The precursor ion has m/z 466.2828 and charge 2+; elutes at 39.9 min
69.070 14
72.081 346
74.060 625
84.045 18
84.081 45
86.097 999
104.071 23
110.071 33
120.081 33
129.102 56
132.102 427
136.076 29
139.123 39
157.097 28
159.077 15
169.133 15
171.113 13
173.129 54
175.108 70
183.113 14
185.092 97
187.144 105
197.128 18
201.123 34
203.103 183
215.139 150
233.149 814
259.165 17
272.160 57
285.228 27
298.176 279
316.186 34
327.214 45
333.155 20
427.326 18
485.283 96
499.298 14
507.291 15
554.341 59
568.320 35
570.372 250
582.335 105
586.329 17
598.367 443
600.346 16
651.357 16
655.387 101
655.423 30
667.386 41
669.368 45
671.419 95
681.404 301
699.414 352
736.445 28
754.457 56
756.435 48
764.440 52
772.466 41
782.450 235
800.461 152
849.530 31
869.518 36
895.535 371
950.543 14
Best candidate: LGRGTTITL [strong, 85%]
Precursor mass error: +1.3 ppm | Explained intensity: 64% | Residues whose order the peaks leave open: L1-G2, G4-T5
Matched peaks:
74.060 imm. T
86.097 imm. L/I
132.102 y1+
159.077 GT internal
171.113 b2+
175.108 TT-CO internal
185.092 TT-H2O internal
203.103 TT internal
215.139 y2-H2O+
233.149 y2+
298.176 TTI-H2O internal
316.186 TTI internal
327.214 b3+
485.283 b5+
568.320 b6-H2O+
586.329 b6+
671.419 a7+
681.404 b7-H2O+
699.414 b7+
772.466 a8+
782.450 b8-H2O+
800.461 b8+

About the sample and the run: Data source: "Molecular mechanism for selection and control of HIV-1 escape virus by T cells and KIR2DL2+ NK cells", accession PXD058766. Species in the dataset: Homo sapiens and Human immunodeficiency virus 1. Sample conditions: strain: CD4.221-C*12:02; material: B lymphoblastoid cells; treatment: HIV-1 NL4-3 PolV472A infection; genotype: virus Pol V472A mutant; time: 3 days post infection; extract: HLA class I peptides (W6/32 immunoprecipitation); fraction: odd fraction pool. Data were acquired on peptides that had not been treated with a protease. MS used: Q Exactive HF.